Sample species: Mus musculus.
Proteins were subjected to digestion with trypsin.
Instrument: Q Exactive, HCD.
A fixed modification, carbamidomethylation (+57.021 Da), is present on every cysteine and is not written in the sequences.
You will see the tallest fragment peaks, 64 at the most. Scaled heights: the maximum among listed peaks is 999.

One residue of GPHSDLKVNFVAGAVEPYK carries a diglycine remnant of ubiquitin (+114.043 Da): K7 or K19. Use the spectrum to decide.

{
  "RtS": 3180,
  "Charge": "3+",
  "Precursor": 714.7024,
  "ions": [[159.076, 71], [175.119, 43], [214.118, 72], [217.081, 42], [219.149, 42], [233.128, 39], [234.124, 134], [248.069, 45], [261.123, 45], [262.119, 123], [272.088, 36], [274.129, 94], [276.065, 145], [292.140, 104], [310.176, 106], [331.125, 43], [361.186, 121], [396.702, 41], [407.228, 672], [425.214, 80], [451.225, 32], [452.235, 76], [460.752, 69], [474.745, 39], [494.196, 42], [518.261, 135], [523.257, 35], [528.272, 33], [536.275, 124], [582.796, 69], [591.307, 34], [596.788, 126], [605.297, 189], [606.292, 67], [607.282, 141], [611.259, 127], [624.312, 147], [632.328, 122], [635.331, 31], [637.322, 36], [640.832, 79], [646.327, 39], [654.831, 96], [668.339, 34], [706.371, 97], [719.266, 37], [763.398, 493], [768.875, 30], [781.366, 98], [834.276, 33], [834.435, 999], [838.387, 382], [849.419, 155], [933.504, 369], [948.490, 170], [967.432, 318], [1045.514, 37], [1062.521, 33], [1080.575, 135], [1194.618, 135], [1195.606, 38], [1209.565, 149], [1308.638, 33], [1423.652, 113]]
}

Site assignment: K7 (GPHSDLK(gg)VNFVAGAVEPYK). Looking at y_3+ at 407.228, y_7+ at 763.398 and y_9+ at 933.504, the match is with K7, not with K19.

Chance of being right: 0.99
What each peak is: 310.176 y_2+, 407.228 y_3+, 536.275 y_4+, 635.331 y_5+, 706.371 y_6+, 763.398 y_7+, 834.435 y_8+, 933.504 y_9+, 1080.575 y_10+, 1194.618 y_11+, 292.140 b_3+, 494.196 b_5+, 607.282 b_6+, 849.419 b_7+, 425.214 b_7++, 948.490 b_8+, 474.745 b_8++, 1062.521 b_9+, 605.297 b_10++, 654.831 b_11++, 518.261 y_4-H2O+, 274.129 b_3-H2O+, 1045.514 b_9-NH3+, 523.257 b_9-NH3++, 596.788 b_10-NH3++, 646.327 b_11-NH3++, 214.118 internal-VN, 233.128 internal-PY-CO, 234.124 internal-NF-CO, 261.123 internal-PY, 262.119 internal-NF, 361.186 internal-VNF